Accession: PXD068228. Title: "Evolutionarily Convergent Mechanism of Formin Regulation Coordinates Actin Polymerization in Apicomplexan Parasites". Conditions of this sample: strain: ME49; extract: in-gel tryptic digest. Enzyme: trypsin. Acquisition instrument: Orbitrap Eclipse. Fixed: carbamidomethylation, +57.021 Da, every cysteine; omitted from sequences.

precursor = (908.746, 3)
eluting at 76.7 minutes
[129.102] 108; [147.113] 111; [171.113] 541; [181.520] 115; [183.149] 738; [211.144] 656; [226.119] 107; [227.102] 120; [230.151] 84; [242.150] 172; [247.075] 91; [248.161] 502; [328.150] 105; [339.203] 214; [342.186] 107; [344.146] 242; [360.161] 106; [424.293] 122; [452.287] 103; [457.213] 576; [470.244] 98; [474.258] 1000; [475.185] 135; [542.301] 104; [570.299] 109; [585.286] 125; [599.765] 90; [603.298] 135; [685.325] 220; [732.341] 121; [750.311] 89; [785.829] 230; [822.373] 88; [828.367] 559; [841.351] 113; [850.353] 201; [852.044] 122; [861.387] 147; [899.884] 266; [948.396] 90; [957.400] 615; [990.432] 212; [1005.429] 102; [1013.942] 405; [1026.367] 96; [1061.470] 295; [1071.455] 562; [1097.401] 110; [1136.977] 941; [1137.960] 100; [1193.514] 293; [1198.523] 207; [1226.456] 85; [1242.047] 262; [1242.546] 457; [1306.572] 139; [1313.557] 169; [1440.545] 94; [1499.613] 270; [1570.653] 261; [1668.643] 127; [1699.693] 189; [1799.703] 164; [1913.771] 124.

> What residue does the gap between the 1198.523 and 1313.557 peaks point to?
The gap equals 115.034 and corresponds to aspartate (D), which has a residue mass of 115.027.

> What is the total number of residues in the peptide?
The peptide has 25 residues.

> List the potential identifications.
  IGAPLMDIDVEAGEDHAEEEEPETK (confidence 0.99)

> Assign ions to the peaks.
mz,ion
129.10,y1-18
147.11,y1
171.11,b2
183.15,internal PL-28
211.14,internal PL
226.12,internal GAP
227.10,internal EP
230.15,y2-18
242.15,b3
247.08,internal MD
248.16,y2
328.15,internal PET
339.20,b4
342.19,internal PLM
344.15,internal DID
360.16,internal LMD
424.29,a5
452.29,b5
457.21,internal PLMD
474.26,y4
475.19,internal MDID
570.30,internal PLMDI
585.29,y5-18
599.77,y10^2
603.30,y5
685.33,internal PLMDID
732.34,y6
750.31,y13^2
785.83,y14^2
828.37,y22^3
841.35,y15-18^2
850.35,y15^2
852.04,y23^3
861.39,y7
899.88,y16^2
948.40,y17-18^2
957.40,y17^2
990.43,y8
1005.43,y18-17^2
1013.94,y18^2
1061.47,y9
1071.46,y19^2
1136.98,y20^2
1193.51,y21^2
1198.52,y10
1242.05,y22^2
1242.55,y22^2 isotope
1313.56,y11
1499.61,y13
1570.65,y14
1699.69,y15